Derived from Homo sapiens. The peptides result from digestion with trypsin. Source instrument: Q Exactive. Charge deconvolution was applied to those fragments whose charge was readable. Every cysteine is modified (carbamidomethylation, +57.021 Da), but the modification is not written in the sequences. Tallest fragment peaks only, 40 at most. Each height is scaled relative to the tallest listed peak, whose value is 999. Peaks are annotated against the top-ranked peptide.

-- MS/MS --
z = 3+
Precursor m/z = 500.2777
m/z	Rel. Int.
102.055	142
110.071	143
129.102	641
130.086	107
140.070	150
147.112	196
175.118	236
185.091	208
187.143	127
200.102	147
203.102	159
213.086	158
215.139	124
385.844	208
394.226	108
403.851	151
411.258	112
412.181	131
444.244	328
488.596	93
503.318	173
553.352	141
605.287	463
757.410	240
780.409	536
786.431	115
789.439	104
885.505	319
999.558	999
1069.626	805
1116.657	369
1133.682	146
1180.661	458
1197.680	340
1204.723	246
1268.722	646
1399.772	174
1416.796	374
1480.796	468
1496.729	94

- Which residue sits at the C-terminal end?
  Residue: lysine (K).

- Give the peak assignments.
  y1	147.112
y4	553.352
y6	757.410
y7	885.505
y9	1069.626
y10	1197.680
y11	1268.722
y1-H2O	129.102
y1-NH3	130.086
y10-CH4SO	1133.682
y10-NH3	1180.661
y11-CH4SO	1204.723
b2-H2O	213.086
b4-H2O	412.181
a1	102.055
a2	203.102
H immonium	110.071

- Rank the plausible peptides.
  ETAQAIKGM(ox)HIRK, very high